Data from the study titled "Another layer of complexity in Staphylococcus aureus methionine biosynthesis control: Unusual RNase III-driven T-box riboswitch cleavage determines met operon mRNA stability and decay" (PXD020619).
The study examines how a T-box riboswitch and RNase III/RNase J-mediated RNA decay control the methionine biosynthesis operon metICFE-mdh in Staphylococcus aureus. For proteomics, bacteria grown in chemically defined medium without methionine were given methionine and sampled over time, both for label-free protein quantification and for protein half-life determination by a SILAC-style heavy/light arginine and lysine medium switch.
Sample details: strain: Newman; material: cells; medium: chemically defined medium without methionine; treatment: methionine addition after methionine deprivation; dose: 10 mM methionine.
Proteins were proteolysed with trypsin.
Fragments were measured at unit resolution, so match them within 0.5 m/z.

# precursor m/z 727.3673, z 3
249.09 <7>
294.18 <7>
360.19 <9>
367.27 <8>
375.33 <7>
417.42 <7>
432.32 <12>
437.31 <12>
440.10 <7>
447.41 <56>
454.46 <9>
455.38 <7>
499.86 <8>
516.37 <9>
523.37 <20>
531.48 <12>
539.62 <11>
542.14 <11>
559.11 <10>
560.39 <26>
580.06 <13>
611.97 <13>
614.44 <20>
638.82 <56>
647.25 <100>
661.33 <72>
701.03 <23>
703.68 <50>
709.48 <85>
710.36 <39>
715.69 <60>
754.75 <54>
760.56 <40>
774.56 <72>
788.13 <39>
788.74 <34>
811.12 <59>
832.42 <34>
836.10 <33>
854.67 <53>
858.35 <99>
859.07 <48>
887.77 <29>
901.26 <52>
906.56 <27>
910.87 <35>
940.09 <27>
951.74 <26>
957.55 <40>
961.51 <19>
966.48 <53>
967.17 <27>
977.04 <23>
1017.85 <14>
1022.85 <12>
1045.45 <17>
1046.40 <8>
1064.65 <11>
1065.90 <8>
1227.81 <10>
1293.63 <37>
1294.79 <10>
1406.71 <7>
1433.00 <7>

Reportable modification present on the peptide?
None to report.

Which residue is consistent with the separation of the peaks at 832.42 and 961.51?
Difference 129.09, in line with glutamate (E) (residue mass 129.04).

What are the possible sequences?
TFPNNEEEFNAILTLSVNK (prob. 0.99)

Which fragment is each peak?
360.19 = y3 +VNK, 447.41 = y4 +S, 560.39 = y5 +L, 661.33 = y6 +T, 774.56 = y7 +L, 887.77 = y8 +I, 966.48 = y17²⁺, 249.09 = b2 +TF, 832.42 = b7, 961.51 = b8 +E, 611.97 = b10²⁺ +FN, 1293.63 = b11 +A, 647.25 = b11²⁺, 1406.71 = b12 +I, 760.56 = b13²⁺ +L, 811.12 = b14²⁺ +T, 910.87 = b16²⁺ +LS, 1017.85 = b18²⁺ +VN, 951.74 = b17-H2O²⁺, 432.32 = a4, 703.68 = b12²⁺ or b6, 1294.79 = b11 iso1

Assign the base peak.
m/z 647.25: b11²⁺, the first 11 residues (TFPNNEEEFNA), charge 2+.